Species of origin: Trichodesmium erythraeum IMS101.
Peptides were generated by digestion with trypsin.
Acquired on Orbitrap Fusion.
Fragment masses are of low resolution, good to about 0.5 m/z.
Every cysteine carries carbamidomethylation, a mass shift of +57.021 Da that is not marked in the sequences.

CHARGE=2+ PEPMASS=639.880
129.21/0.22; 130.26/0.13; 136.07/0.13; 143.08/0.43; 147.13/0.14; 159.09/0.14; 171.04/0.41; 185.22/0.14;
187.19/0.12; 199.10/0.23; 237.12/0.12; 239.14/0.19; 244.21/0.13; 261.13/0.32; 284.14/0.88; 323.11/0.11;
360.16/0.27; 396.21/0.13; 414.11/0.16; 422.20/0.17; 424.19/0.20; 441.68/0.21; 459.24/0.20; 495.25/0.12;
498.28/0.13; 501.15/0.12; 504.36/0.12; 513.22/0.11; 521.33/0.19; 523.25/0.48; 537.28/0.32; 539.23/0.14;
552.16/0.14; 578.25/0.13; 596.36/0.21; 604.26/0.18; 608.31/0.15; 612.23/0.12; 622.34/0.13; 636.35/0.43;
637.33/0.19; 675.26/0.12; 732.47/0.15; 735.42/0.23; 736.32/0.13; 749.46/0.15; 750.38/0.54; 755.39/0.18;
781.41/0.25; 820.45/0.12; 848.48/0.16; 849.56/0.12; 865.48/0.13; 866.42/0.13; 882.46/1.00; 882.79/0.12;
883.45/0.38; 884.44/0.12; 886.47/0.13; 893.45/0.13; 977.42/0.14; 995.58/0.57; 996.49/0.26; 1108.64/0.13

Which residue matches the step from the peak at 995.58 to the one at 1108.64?
A gap of 113.06 fits leucine or isoleucine (L/I), residue mass 113.08.

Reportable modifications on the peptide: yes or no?
No, nothing to report.

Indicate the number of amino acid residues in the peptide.
Length: 12 residues.

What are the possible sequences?
1) GIILTNAHVVNK (99%)

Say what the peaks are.
y8 (882.46); b3 (284.14); y9 (995.58); a2 (143.08); b2 (171.04); y2 (261.13); y3 (360.16); y9 M+1 (996.49); y7 (781.41); y8^2 (441.68); y5 (596.36); y4 (459.24); y1 (147.13); y8-NH3 (865.48); y5-H2O (578.25); b5 (498.28); y10 (1108.64); b8 (820.45); b6 (612.23)

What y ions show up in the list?
y1, y2, y3, y4, y5, y7, y8, y9 and y10.

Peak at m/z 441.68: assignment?
Assignment for m/z 441.68: y8^2, i.e. the last 8 residues (TNAHVVNK), charge 2+.